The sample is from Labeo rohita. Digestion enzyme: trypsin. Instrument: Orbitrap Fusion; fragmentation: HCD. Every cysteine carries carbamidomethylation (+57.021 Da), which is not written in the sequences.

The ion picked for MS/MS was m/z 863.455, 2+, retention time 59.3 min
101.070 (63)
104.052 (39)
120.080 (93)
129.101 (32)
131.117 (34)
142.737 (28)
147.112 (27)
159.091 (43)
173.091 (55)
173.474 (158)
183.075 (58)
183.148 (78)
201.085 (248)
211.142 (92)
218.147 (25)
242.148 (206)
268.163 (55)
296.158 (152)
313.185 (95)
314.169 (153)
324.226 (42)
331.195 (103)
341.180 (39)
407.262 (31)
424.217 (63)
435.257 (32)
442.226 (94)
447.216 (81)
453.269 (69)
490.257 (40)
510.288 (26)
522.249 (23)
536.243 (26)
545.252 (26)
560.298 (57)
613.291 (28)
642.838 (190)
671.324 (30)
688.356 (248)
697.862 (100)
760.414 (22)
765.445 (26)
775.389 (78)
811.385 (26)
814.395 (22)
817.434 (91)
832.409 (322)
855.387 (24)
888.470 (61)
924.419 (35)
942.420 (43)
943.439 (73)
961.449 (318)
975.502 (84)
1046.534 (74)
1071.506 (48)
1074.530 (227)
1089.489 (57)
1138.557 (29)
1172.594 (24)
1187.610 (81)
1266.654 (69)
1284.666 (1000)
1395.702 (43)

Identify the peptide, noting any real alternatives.
EALQPLLEGSPTGSQAK (confidence 99%)

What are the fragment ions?
* 101.070 = Q immonium
* 129.101 = y1-H2O
* 147.112 = y1
* 173.091 = a2
* 183.075 = b2-H2O
* 183.148 = int PL-CO
* 201.085 = b2
* 211.142 = int PL
* 218.147 = y2
* 242.148 = int LQ
* 296.158 = b3-H2O
* 313.185 = int ALQ
* 314.169 = b3
* 324.226 = int PLL
* 424.217 = b4-H2O
* 442.226 = b4
* 453.269 = int PLLE
* 490.257 = y5
* 510.288 = int PLLEG
* 522.249 = b5-NH3
* 642.838 = y13²⁺
* 671.324 = y7-NH3
* 688.356 = y7
* 697.862 = y14-H2O²⁺
* 765.445 = b7
* 775.389 = y8
* 814.395 = y9-H2O
* 832.409 = y9
* 943.439 = y10-H2O
* 961.449 = y10
* 1074.530 = y11
* 1187.610 = y12
* 1266.654 = y13-H2O
* 1284.666 = y13
* 1395.702 = y14-NH3